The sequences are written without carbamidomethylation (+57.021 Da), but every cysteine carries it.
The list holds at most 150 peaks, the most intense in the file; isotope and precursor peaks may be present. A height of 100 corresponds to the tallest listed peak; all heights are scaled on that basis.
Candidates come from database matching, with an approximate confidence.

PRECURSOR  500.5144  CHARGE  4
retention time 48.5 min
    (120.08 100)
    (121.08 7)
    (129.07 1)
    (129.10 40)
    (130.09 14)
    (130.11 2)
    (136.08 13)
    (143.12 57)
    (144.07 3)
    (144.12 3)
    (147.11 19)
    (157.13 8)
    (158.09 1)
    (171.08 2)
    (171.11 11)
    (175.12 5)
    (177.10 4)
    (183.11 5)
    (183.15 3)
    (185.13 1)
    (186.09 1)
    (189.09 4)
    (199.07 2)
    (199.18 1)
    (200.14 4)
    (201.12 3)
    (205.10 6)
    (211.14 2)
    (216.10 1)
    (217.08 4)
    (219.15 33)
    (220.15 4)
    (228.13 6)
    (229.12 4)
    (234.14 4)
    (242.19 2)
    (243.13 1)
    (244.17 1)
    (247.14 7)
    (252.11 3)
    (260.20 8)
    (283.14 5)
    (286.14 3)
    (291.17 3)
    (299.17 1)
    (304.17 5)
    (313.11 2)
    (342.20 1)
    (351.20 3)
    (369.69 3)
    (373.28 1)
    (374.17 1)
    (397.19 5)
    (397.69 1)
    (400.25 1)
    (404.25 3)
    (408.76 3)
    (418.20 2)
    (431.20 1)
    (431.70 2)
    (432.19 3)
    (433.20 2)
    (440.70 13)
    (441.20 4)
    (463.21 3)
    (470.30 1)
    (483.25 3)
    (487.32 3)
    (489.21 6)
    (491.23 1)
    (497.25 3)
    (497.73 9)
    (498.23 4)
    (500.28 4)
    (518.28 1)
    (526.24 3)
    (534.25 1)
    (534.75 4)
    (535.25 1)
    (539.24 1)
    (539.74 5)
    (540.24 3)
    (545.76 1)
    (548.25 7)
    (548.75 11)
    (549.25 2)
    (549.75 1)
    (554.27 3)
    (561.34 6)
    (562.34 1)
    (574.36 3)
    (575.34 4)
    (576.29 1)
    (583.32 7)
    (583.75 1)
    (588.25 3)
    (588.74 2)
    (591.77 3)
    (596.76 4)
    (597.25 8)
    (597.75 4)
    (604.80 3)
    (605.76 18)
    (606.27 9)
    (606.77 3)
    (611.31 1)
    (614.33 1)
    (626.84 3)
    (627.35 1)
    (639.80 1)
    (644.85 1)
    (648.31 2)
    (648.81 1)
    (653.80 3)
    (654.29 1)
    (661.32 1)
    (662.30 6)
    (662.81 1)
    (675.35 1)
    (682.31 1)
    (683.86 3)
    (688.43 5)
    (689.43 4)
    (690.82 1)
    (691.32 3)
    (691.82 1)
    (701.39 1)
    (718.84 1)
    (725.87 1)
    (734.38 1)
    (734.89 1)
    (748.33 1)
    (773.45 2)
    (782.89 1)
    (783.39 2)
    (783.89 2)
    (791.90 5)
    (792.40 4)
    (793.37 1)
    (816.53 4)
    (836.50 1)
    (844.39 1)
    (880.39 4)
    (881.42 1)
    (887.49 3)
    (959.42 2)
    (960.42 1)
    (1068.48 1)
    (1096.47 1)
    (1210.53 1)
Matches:
* VFGIDTNSSSRPNHNIIK, secure, 99%
Mods: none; Calculated mass: 1998.0283 Da; Error: +0.1 ppm; Taxon: Treponema denticola; Precursor neutral mass: 1998.028 Da
Annotation: 147.11 y1, 260.20 y2, 373.28 y3, 487.32 y4, 244.17 y4^2+, 583.32 y10^2+, 626.84 y11^2+, 683.86 y12^2+, 734.38 y13^2+, 791.90 y14^2+, 247.14 b2, 304.17 b3, 129.10 y1-H2O, 130.09 y1-NH3, 242.19 y2-H2O, 470.30 y4-NH3, 675.35 y12-NH3^2+, 725.87 y13-NH3^2+, 782.89 y14-H2O^2+, 783.39 y14-NH3^2+, 219.15 a2, 286.14 int. GID, 463.21 int. PNHN, 576.29 int. PNHNI, 120.08 imm(F), 121.08 imm(F) iso1, 130.11 y1-H2O iso1, 220.15 a2 iso1, 627.35 y11^2+ iso1, 783.89 y14-NH3^2+ iso1, 792.40 y14^2+ iso1
Probable co-eluting peptide: YFKPIGFK (2+, m/z 500.29): 351.20 y3, 561.34 y5, 689.43 y6, 836.50 y7

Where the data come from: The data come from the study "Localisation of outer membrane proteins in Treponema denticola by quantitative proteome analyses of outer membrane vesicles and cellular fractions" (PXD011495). organism=Treponema denticola ATCC 35405. Recorded for this sample: strain: ATCC 35405. The sample was digested using trypsin. The instrument used was Q Exactive.